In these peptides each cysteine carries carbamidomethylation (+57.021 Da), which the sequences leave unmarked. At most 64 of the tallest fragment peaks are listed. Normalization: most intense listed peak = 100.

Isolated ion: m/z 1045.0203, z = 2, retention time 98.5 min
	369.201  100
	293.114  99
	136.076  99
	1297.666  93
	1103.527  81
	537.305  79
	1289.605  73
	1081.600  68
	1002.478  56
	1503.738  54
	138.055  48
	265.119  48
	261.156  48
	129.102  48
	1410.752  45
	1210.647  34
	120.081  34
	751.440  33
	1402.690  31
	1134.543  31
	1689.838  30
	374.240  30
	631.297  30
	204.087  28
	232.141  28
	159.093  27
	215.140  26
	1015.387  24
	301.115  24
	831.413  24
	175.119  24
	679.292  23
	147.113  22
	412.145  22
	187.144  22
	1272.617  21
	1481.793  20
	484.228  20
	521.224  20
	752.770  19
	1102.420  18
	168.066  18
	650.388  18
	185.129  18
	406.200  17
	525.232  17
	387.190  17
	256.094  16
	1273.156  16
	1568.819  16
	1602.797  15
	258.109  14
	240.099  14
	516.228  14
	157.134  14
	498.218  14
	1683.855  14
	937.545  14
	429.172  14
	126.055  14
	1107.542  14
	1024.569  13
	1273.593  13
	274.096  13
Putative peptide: YELDSALSEGSSVTIYLNK (99%)
Modifications: none
Chemical formula: C92H145N21O34
Theoretical neutral mass: 2088.0263 Da
Precursor mass error: -0.1 ppm
Matched intensity: 49%
Cleavages seen: 16 of 18
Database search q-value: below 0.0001
From protein: Complement C3 (LOC127354389, A0A8C4HN87)
Position in protein: 1404-1422
Precursor neutral mass: 2088.026 Da
Residues the ladder does not order: Y1-E2, S12-V13
Ion assignments:
129.102 → y1-H2O
136.076 → imm(Y)
147.113 → y1
157.134 → internal-AL-CO
185.129 → internal-AL
187.144 → internal-TI-CO
215.140 → internal-TI
261.156 → y2
265.119 → a2
293.114 → b2
374.240 → y3
387.190 → internal-LDSA
406.200 → b3
521.224 → b4
537.305 → y4
650.388 → y5
679.292 → b6
751.440 → y6
937.545 → y8
1024.569 → y9
1081.600 → y10
1210.647 → y11
1297.666 → y12
1410.752 → y13
1481.793 → y14
1568.819 → y15
1683.855 → y16

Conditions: This sample is of Dicentrarchus labrax origin. Sample conditions: material: blood serum. Peptides were generated by digestion with trypsin. Mass spectrometer: Orbitrap Exploris 480.